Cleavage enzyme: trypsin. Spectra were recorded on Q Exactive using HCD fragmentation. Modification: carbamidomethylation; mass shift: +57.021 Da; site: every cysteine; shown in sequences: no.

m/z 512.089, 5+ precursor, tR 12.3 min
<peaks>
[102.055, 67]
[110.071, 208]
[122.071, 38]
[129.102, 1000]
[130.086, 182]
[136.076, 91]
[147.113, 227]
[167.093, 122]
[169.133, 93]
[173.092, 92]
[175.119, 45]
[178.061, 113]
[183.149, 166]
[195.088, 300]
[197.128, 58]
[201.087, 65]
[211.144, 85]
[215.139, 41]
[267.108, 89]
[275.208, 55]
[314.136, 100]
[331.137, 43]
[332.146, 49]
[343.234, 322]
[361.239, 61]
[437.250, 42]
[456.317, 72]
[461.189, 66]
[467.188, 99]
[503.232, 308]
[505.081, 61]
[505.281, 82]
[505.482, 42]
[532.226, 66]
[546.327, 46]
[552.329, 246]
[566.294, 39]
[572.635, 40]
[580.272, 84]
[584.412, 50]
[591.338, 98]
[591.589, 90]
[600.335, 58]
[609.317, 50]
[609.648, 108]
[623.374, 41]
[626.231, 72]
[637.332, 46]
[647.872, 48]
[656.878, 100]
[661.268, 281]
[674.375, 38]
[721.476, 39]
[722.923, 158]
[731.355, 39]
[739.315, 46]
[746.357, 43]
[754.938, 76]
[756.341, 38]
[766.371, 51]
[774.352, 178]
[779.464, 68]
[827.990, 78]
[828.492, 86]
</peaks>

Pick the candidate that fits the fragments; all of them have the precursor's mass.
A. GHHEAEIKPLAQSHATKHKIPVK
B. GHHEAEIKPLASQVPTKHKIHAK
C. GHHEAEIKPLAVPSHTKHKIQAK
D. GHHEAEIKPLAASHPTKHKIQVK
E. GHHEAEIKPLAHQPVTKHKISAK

GHHEAEIKPLAQSHATKHKIPVK, candidate A.

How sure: 0.99
Fragment matches: 129.102: y1-H2O, 343.234: y3, 195.088: b2, 661.268: b6, 552.329: y15+++, 147.113: y1, 110.071: imm H, 130.086: y1-NH3, 774.352: b7, 183.149: PL-CO internal, 722.923: y13++, 167.093: a2, 314.136: b3-H2O, 467.188: HEAE internal, 169.133: PV-CO internal, 173.092: AT internal, 267.108: HE internal, 828.492: y15++ M+1, 211.144: PL internal, 827.990: y15++, 456.317: y4, 779.464: y14++, 102.055: imm E, 532.226: b5, 461.189: b4, 201.087: EA internal, 361.239: y6++, 197.128: PV internal, 584.412: y5, 332.146: b3, 746.357: a7, 331.137: b6++, 623.374: y11++, 721.476: y6, 756.341: b7-H2O